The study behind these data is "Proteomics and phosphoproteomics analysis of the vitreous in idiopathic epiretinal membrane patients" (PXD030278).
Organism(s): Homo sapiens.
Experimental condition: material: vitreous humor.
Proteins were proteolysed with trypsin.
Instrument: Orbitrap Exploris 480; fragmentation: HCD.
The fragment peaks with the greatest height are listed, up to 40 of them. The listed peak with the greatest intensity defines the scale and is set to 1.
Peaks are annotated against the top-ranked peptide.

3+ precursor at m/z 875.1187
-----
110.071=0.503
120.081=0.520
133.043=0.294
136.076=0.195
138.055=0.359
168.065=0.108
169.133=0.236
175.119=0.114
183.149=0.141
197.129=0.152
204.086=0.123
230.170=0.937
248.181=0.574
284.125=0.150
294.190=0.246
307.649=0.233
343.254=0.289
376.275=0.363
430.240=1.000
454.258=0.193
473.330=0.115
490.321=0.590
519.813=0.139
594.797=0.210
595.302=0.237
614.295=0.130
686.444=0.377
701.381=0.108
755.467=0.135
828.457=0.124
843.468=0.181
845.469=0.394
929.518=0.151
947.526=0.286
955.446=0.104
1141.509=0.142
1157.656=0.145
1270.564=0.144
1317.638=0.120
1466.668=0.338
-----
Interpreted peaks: [(175.119, "y1"), (430.240, "y4"), (955.446, "y8"), (1141.509, "y10"), (1270.564, "y11"), (1466.668, "y13"), (343.254, "b1"), (490.321, "b2"), (686.444, "b4"), (947.526, "b6"), (1157.656, "b8"), (828.457, "b5-H2O"), (929.518, "b6-H2O"), (169.133, "int. PV-CO"), (197.129, "int. PV"), (284.125, "int. DPA"), (110.071, "imm H"), (120.081, "imm F"), (133.043, "imm C(cam)"), (230.170, "cleaved tag")]
Proposed peptide: [+229.1629]-LFPVC[+57.0215]TPLPVEGELC[+57.0215]HDPASR - 0.90
PTMs: a TMT 6/10/11-plex tag on the N-terminus, carbamidomethylation on C5 and carbamidomethylation on C15
Formula: C113[13C]4H184N29[15N]O34S2
Mass error: +7.8 ppm
Bonds covered: 10 of 20
Source protein: Dickkopf-related protein 3 (DKK3, Q9UBP4)
Protein's organism: Homo sapiens
Precursor neutral mass: 2622.334 Da
Cleavage: one end was not made by the enzyme